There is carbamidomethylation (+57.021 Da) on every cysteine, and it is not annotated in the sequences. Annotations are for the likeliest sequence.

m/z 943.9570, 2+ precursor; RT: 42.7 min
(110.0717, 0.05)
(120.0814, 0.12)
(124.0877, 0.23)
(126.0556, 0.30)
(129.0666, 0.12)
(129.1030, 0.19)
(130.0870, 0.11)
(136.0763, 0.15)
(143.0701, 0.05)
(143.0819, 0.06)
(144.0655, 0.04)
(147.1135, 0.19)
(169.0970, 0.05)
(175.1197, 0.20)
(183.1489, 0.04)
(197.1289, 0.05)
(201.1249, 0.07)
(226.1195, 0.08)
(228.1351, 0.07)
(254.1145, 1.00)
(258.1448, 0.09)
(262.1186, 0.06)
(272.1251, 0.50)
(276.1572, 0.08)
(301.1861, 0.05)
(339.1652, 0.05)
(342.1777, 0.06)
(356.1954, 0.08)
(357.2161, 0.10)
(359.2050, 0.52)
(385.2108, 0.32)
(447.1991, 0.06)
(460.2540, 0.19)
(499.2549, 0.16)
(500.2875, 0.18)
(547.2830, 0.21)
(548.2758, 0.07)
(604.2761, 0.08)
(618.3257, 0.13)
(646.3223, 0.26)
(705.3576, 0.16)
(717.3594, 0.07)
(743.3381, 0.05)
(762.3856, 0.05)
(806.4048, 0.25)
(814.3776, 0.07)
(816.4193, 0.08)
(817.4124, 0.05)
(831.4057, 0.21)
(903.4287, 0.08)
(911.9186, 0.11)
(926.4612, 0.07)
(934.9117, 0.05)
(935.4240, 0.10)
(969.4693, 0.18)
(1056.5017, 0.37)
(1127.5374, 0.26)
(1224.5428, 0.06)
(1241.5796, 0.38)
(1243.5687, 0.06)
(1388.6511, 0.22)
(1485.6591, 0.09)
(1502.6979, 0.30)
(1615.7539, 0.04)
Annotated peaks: {"175.1197": "y1", "359.2050": "y3", "460.2540": "y4", "547.2830": "y5", "618.3257": "y6", "705.3576": "y7", "806.4048": "y8", "969.4693": "y9", "1056.5017": "y10", "1127.5374": "y11", "1241.5796": "y12", "1388.6511": "y13", "1502.6979": "y14", "144.0655": "b1", "272.1251": "b2", "385.2108": "b3", "499.2549": "b4", "646.3223": "b5", "831.4057": "b7", "342.1777": "y3-NH3", "1224.5428": "y12-NH3", "1485.6591": "y14-NH3", "254.1145": "b2-H2O", "743.3381": "b6-NH3", "814.3776": "b7-NH3", "357.2161": "a3", "228.1351": "internal-IN", "262.1186": "internal-NF", "356.1954": "internal-QIN", "447.1991": "internal-NFNA", "120.0814": "imm. F", "136.0763": "imm. Y"}
Sequences that fit:
1. [Acetyl]-TQINFNASYTSASTPSR (confidence 0.99)
Molecular formula: C80H123N23O30; Matched intensity: 70%; Bonds covered: 15 of 16; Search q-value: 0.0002; Neutral mass: 1885.899 Da; Order not fixed by the main ion series: P15-S16

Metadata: Peptides were generated by digestion with trypsin. For these measurements the instrument was Q Exactive HF-X and fragmentation was done by HCD.